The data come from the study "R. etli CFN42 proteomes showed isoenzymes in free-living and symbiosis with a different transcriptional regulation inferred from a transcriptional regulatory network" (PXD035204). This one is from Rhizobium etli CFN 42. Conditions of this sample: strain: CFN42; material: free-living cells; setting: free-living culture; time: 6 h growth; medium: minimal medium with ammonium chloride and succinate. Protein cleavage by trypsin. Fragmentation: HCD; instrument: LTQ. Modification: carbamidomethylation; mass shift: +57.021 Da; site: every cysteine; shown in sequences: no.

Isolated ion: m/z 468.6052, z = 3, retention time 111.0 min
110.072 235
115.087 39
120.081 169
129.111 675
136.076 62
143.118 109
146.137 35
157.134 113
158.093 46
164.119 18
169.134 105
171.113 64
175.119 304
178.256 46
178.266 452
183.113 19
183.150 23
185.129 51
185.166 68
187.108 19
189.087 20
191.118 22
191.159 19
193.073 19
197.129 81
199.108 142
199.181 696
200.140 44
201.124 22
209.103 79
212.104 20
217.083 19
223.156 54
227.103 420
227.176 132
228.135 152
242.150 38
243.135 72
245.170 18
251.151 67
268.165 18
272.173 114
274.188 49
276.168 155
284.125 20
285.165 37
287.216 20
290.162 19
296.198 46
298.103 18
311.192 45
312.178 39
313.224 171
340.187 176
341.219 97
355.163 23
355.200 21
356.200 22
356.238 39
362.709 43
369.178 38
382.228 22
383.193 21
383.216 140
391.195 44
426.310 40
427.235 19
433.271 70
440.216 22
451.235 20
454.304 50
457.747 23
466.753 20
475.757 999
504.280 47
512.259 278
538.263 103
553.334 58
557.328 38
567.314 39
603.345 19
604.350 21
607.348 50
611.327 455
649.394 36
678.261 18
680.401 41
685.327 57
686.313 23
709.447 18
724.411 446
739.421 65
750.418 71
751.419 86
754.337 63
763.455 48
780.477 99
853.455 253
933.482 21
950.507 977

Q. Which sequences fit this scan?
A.
1. IIGGIPEIVEAHR (confidence 99%)

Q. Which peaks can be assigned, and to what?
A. 110.07: immonium H, 143.12: internal IG-CO, 158.09: y1-NH3, 171.11: internal IG, 175.12: y1, 199.11: internal PE-CO, 199.18: a2, 209.10: internal AH, 227.10: internal PE, 227.18: b2, 228.14: internal IGG, 243.14: internal EI, 268.17: internal GIP, 312.18: y2, 313.22: a4, 340.19: internal IPE, 341.22: b4, 362.71: y6 2+, 383.22: y3, 426.31: a5, 427.24: y7 2+, 454.30: b5, 466.75: y8-H2O 2+, 475.76: y8 2+, 512.26: y4, 611.33: y5, 680.40: b7, 724.41: y6, 853.46: y7, 933.48: y8-NH3, 950.51: y8

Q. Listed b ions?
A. b2, b4, b5 and b7.